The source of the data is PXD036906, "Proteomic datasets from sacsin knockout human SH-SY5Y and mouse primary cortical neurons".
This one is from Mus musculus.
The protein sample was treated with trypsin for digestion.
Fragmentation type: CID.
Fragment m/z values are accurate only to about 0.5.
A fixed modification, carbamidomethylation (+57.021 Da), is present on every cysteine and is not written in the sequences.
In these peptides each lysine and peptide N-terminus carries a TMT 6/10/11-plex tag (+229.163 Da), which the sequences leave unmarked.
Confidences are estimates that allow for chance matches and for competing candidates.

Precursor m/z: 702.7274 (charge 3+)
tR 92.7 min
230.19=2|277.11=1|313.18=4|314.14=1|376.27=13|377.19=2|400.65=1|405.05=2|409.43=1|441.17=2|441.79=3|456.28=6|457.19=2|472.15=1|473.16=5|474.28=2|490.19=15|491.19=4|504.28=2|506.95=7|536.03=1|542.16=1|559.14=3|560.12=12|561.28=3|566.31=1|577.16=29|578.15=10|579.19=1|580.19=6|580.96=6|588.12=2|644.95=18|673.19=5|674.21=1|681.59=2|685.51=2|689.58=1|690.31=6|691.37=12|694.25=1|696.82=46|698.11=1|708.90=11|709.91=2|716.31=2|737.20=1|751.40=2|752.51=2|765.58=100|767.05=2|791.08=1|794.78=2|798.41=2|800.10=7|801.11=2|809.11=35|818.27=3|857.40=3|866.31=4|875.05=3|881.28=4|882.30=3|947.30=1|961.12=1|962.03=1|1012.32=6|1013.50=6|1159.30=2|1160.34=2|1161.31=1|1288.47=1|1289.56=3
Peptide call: LLPQAEMFEQLSNK
Probability correct: 0.99
Modified residues: only the fixed ones | Theoretical neutral mass: 2105.1597 Da | Explained intensity: 75% | Cleavages seen: 10 of 13 | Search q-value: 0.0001 | From protein: Microtubule-actin cross-linking factor 1, isoforms 1/2/3/4 (Macf1, Q9QXZ0)
Fragment annotation: 765.58 (b11^2), 696.82 (precursor-H2O^3), 809.11 (b12^2), 577.16 (y3), 644.95 (b9^2), 490.19 (y2), 376.27 (y1), 560.12 (y3-NH3), 708.90 (b10^2), 578.15 (y3 isotope), 506.95 (b7^2), 580.19 (b8^2), 690.31 (y4), 456.28 (b2), 1012.32 (b7), 473.16 (y2-NH3), 491.19 (y2 isotope), 881.28 (b6), 818.27 (y5), 559.14 (y3-H2O), 561.28 (y3-NH3 isotope), 752.51 (b5), 457.19 (b2 isotope), 377.19 (y1 isotope)